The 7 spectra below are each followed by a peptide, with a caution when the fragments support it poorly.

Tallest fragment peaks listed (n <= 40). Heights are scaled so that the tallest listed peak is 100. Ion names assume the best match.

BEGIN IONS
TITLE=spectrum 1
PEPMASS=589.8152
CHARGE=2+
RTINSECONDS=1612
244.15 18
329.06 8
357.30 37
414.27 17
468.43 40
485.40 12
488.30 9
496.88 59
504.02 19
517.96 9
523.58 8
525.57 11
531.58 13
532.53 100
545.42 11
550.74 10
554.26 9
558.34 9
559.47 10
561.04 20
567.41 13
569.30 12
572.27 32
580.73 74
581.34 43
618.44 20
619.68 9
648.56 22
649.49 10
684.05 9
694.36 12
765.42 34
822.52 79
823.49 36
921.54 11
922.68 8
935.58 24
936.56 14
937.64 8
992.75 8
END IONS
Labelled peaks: 244.15 -> b3 | 357.30 -> y3 | 468.43 -> y7^2+ | 485.40 -> y4 | 504.02 -> y8^2+ | 532.53 -> y9^2+ | 580.73 -> p-H2O^2+ | 648.56 -> y5 | 649.49 -> y5 iso1 | 694.36 -> b6 | 822.52 -> y6 | 823.49 -> y6 iso1 | 935.58 -> y7 | 936.56 -> y7 iso1
Interpretation: DGAIC[Propionamide]YKPIK (leaning, 75%); alternatively none of these (doubtful, 25%)

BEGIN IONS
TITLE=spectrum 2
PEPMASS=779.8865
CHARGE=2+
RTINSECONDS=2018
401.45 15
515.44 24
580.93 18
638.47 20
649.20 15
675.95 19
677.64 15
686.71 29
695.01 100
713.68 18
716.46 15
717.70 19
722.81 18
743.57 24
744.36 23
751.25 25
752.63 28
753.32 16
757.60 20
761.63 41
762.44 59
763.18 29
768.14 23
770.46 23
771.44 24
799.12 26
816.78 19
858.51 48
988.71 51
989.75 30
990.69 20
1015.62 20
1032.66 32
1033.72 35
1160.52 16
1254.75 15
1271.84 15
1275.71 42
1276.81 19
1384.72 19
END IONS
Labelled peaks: 401.45 -> y3 | 515.44 -> y4 | 580.93 -> y9^2+ | 638.47 -> y10^2+ | 695.01 -> y11^2+ | 858.51 -> y7 | 1015.62 -> y8-NH3 | 1032.66 -> y8 | 1160.52 -> y9 | 1275.71 -> y10 | 1276.81 -> y10 iso1 | 1384.72 -> b12
Interpretation: AVIDQC[Propionamide]NNDNILR (leaning, 75%); alternatively none of these (doubtful, 25%)

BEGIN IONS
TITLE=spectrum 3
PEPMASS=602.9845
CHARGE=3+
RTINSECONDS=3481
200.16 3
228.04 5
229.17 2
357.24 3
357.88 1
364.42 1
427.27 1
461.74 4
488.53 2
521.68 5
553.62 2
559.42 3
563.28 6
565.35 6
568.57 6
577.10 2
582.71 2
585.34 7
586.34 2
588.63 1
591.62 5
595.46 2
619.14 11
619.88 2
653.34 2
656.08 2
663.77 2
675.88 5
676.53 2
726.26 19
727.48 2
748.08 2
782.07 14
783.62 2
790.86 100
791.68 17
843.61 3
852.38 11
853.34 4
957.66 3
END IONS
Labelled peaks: 228.04 -> y3^2+ | 357.24 -> y3-H3PO4 | 585.34 -> y5-H3PO4 | 586.34 -> y5-H3PO4 iso1 | 591.62 -> y11^2+ | 726.26 -> y14^2+ | 782.07 -> y15-H2O^2+ | 790.86 -> y15^2+
Interpretation: LLEAQAATGGIVDLLS[Phospho]R (fairly confident, 95%)
Mods: phosphorylation on S16 | Order not shown by the fragments: A4-A6, A7-L14, L15-R17

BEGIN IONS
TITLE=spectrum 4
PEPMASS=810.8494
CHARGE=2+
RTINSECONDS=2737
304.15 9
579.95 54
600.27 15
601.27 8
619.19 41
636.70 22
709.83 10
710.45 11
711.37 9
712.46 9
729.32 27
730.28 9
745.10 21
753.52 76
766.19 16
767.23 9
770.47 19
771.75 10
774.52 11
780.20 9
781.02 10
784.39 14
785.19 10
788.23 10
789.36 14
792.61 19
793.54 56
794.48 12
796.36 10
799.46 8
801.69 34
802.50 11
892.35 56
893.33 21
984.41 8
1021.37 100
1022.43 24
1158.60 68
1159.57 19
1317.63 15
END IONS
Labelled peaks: 304.15 -> y2 | 579.95 -> y9^2+ | 600.27 -> b5 | 619.19 -> y5 | 709.83 -> y11^2+ | 729.32 -> b6 | 730.28 -> b6 iso1 | 753.52 -> y12^2+ | 801.69 -> p-H2O^2+ | 892.35 -> y7 | 893.33 -> y7 iso1 | 984.41 -> b8-H2O | 1021.37 -> y8 | 1022.43 -> y8 iso1 | 1158.60 -> y9 | 1159.57 -> y9 iso1 | 1317.63 -> b11
Interpretation: N[Deamidated]SFLHESWGEEER (fairly confident, 95%)
Mods: deamidation on N1 | Order not shown by the fragments: F3-L4, S7-W8, G9-E11, E12-R13

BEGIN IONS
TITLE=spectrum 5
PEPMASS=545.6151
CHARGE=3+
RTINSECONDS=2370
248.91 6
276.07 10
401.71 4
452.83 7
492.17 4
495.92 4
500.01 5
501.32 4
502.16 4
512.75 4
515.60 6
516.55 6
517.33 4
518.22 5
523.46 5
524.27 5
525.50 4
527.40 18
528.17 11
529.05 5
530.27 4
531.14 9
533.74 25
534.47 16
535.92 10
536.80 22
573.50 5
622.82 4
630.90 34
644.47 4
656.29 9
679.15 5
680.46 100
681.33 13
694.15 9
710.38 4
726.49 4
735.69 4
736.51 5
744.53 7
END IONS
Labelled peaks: 276.07 -> b2 | 452.83 -> y8^2+ | 573.50 -> y10^2+ | 630.90 -> y11^2+ | 656.29 -> y6-NH3 | 680.46 -> y12^2+ | 744.53 -> y13^2+
Interpretation: FQVDLQC[Propionamide]GSSVKPR (doubtful, 30%); alternatively none of these (leaning, 70%)

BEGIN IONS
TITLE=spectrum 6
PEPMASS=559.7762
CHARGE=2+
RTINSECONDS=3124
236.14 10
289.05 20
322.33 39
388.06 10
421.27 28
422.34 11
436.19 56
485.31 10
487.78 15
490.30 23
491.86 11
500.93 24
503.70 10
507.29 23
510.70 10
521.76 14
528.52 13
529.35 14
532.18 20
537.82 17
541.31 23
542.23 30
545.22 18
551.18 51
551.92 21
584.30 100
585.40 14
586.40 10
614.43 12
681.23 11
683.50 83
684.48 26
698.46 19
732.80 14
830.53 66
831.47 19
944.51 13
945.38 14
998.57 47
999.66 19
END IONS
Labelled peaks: 289.05 -> b2 | 322.33 -> y2 | 421.27 -> y3 | 422.34 -> y3 iso1 | 436.19 -> b3 | 551.18 -> p-H2O^2+ | 584.30 -> y4 | 585.40 -> y4 iso1 | 681.23 -> b5-NH3 | 683.50 -> y5 | 684.48 -> y5 iso1 | 698.46 -> b5 | 830.53 -> y6 | 831.47 -> y6 iso1 | 944.51 -> y7 or b7
Interpretation: C[Propionamide]NFVYVFR (leaning, 75%); alternatively none of these (doubtful, 25%)

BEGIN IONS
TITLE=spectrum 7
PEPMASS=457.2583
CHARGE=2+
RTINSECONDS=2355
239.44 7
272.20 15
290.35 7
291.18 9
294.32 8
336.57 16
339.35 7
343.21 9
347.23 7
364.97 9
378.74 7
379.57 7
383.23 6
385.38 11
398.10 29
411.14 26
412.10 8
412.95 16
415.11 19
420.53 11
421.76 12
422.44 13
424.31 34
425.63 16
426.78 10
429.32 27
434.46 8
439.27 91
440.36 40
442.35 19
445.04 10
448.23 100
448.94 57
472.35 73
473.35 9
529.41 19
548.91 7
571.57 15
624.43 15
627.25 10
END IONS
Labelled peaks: no assignments
Interpretation: no reliable match

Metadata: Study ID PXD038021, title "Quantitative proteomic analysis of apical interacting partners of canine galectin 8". Origin (species): Canis lupus familiaris. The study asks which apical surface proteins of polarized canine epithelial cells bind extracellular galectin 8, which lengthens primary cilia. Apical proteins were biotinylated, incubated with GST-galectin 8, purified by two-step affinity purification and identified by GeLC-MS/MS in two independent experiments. Sample conditions: treatment: GST-galectin 8 pull-down; extract: apical biotinylation and two-step affinity purification. The digest was prepared with trypsin. Mass spectrometer: LTQ Orbitrap Elite. Fragmentation method: CID. Low-resolution MS/MS; allow 0.5 m/z on fragment masses.